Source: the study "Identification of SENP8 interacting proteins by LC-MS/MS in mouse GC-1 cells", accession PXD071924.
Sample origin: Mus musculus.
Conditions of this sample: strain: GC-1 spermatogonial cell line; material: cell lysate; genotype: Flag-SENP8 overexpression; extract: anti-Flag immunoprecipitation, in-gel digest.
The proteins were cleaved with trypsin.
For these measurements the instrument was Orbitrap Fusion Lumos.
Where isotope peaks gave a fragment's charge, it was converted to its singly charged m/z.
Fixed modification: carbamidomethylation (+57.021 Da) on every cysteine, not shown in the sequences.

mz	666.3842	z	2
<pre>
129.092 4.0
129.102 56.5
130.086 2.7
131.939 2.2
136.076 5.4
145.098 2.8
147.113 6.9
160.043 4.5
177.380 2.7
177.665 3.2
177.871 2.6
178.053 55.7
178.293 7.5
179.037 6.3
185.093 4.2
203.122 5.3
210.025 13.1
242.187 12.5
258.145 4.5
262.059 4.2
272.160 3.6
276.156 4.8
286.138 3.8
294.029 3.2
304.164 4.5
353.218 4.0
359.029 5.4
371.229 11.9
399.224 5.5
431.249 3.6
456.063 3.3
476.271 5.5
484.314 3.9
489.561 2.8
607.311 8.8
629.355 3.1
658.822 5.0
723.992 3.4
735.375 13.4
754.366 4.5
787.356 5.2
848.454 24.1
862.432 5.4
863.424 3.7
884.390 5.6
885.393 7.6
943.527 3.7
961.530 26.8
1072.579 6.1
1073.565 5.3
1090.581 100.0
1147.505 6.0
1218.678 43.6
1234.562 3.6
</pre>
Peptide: IKELLQMSLEK
P(correct): 0.99
PTMs: none
Molecular formula: C59H106N14O18S
Explained intensity: 63%
Backbone bonds with an ion: 10 of 10
Taxon: Mus musculus
Neutral mass: 1330.754 Da
Fragment matches: 129.102 = y1-H2O, 130.086 = y1-NH3, 147.113 = y1, 242.187 = b2, 258.145 = y2-H2O, 276.156 = y2, 304.164 = y5^2, 353.218 = b3-H2O, 371.229 = b3, 476.271 = y4, 484.314 = b4, 607.311 = y5, 735.375 = y6, 848.454 = y7, 943.527 = b8, 961.530 = y8, 1072.579 = y9-H2O, 1073.565 = y9-NH3, 1090.581 = y9, 1218.678 = y10